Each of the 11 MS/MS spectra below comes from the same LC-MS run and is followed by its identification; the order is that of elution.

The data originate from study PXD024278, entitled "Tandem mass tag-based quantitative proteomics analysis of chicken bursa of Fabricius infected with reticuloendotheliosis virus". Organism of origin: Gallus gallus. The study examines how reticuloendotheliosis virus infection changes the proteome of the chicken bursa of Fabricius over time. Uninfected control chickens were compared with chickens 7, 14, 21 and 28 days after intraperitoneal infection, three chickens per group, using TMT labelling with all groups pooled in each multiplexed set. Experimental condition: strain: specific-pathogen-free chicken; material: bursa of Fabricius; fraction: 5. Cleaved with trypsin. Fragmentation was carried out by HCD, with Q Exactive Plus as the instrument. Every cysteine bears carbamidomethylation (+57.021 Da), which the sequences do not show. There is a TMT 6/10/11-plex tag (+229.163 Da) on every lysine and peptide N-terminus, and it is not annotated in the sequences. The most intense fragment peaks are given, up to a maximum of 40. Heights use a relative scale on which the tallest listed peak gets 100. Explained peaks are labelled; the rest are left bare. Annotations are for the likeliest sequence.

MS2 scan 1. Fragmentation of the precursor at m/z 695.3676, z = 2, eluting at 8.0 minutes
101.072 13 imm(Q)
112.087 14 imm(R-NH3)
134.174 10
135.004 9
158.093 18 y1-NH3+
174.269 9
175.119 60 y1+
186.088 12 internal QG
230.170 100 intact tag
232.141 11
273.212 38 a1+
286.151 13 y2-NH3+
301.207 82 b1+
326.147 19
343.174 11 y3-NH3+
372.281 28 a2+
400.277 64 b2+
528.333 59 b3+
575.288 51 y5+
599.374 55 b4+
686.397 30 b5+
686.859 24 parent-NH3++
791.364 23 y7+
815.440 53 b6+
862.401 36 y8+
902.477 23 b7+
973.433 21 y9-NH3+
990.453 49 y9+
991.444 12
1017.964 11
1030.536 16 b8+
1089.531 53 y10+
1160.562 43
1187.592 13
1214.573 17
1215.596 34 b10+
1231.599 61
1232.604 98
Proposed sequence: AVQASESQGQR [99%]
Mass error: -0.3 ppm
Cleavages seen: 9 of 10

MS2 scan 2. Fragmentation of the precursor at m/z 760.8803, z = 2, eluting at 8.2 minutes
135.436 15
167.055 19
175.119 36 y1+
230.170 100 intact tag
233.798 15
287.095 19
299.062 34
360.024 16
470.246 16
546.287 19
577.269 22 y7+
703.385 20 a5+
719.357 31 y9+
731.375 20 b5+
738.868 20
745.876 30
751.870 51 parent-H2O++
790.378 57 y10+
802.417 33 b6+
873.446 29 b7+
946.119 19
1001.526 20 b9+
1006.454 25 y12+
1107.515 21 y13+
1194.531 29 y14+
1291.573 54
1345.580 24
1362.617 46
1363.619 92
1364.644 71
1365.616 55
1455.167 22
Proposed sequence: PSTSEAAAGGSGGSR [99%]
Mass error: +2.0 ppm
Cleavages seen: 9 of 14

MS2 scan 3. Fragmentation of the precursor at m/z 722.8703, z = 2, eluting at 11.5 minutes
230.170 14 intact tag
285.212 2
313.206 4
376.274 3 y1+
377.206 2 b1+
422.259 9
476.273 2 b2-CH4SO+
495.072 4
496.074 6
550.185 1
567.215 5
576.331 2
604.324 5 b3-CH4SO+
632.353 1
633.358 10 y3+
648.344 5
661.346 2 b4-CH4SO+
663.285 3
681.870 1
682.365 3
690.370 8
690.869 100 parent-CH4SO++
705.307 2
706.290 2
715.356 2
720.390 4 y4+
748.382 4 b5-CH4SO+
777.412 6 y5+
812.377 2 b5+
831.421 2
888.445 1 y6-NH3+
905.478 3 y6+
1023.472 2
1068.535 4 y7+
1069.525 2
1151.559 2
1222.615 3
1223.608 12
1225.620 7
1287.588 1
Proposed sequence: M[+15.9949]YQGSPCK [90%]
Mass error: +0.3 ppm
Cleavages seen: 6 of 7

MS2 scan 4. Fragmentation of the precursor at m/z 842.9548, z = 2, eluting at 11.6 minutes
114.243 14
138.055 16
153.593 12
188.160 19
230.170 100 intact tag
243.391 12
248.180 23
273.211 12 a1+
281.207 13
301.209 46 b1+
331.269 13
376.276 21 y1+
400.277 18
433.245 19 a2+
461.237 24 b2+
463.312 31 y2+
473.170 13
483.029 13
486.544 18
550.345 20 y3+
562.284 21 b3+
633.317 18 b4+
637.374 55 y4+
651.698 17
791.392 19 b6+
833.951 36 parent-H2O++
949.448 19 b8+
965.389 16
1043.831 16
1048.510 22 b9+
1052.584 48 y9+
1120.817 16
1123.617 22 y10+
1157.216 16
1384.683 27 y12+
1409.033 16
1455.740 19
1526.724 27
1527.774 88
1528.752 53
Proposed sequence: ACTAGTGTVSSSK [99%]
Mass error: +4.9 ppm
Cleavages seen: 10 of 12

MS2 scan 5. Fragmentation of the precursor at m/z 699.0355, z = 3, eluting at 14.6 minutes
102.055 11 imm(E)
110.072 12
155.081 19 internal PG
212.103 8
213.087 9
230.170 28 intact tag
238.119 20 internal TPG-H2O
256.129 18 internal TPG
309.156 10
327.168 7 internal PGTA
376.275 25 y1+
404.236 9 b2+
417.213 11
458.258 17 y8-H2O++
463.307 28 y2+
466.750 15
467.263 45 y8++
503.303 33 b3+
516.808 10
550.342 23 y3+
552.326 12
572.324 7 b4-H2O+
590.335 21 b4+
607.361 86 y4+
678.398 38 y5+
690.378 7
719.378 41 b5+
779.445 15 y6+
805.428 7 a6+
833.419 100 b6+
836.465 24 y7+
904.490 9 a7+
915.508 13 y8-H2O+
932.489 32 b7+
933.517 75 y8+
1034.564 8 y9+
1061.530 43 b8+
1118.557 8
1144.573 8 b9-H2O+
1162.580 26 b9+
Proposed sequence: SSVSENVETPGTAGSSK [99%]
Mass error: +0.0 ppm
Cleavages seen: 15 of 16

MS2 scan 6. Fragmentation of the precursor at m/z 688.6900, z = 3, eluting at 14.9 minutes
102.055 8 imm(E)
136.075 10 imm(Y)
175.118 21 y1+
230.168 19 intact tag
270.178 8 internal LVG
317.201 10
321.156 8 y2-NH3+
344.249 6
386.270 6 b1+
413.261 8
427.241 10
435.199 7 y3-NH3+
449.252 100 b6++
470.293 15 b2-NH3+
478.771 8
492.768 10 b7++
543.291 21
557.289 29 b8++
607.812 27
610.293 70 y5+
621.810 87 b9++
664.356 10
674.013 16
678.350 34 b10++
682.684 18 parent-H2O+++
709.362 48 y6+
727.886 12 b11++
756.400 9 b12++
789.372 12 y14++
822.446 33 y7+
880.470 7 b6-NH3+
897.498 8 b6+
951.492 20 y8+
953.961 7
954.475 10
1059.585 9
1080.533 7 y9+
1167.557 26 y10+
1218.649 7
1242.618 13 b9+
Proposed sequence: RTPPTDSEELVGTNYR [99%]
Mass error: -0.2 ppm
Cleavages seen: 10 of 15

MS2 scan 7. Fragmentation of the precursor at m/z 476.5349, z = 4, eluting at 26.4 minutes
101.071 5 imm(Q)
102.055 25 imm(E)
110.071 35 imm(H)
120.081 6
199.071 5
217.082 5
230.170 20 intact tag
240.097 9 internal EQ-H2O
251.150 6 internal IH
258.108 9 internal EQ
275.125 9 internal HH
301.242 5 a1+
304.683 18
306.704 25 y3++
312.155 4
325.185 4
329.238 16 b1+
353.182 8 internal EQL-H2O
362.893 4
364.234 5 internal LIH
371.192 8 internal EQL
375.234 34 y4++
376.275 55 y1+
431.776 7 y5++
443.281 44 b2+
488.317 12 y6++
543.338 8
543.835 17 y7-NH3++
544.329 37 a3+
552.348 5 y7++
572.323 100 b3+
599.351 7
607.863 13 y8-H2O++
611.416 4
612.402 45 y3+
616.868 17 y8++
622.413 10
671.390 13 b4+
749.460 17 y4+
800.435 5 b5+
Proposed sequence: VNEVEQLIHHVK [99%]
Mass error: +0.6 ppm
Cleavages seen: 10 of 11

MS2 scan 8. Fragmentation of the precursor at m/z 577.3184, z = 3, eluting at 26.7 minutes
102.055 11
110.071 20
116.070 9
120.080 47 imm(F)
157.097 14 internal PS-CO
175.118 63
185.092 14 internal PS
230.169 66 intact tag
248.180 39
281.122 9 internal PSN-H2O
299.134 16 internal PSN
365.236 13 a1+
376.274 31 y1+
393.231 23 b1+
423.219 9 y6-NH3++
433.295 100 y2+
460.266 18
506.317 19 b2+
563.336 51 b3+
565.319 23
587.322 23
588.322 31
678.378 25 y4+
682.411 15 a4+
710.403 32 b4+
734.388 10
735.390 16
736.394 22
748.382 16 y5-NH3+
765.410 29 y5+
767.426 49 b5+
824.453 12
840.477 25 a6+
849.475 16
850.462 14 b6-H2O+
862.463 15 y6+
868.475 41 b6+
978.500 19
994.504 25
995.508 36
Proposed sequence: YLGFGTPSNMGK [99%]
Mass error: +3.4 ppm
Cleavages seen: 10 of 11

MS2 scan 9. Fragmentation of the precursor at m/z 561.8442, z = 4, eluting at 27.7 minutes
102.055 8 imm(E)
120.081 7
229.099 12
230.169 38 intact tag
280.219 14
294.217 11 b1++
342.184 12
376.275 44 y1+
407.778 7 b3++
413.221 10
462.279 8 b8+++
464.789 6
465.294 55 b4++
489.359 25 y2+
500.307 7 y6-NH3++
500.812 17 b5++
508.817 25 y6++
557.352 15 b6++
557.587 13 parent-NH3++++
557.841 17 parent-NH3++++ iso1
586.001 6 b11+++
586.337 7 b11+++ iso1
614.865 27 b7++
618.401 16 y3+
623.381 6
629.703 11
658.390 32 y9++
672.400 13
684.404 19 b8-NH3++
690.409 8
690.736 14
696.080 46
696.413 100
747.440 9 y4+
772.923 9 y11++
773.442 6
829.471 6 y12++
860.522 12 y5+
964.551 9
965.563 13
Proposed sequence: KLNDALDRLEELK [99%]
Mass error: +0.9 ppm
Cleavages seen: 12 of 12

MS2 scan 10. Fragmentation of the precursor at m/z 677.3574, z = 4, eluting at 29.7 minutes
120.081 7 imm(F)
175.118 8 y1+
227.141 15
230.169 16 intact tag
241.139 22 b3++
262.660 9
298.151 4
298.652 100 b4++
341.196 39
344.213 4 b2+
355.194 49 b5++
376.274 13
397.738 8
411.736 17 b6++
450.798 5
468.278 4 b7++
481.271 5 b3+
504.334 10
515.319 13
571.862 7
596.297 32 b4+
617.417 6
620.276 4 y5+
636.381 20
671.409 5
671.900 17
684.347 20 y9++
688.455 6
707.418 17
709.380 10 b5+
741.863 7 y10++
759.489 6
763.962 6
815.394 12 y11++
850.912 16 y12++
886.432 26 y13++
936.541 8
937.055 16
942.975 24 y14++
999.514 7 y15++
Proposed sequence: GGHDIILAAFDNFKEVCGER [99%]
Mass error: +0.1 ppm
Cleavages seen: 12 of 19

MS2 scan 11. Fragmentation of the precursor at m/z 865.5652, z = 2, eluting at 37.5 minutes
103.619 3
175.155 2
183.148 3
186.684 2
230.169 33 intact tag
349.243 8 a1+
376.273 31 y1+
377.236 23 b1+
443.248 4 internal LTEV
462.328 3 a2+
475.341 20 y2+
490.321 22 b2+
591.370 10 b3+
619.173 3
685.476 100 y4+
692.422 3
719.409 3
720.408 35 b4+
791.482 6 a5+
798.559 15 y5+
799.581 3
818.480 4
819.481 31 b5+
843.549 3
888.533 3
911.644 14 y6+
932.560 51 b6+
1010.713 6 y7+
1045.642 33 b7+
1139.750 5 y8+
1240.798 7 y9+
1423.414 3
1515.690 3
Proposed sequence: FLTEVLIPIVK [99%]
Mass error: -0.0 ppm
Cleavages seen: 9 of 10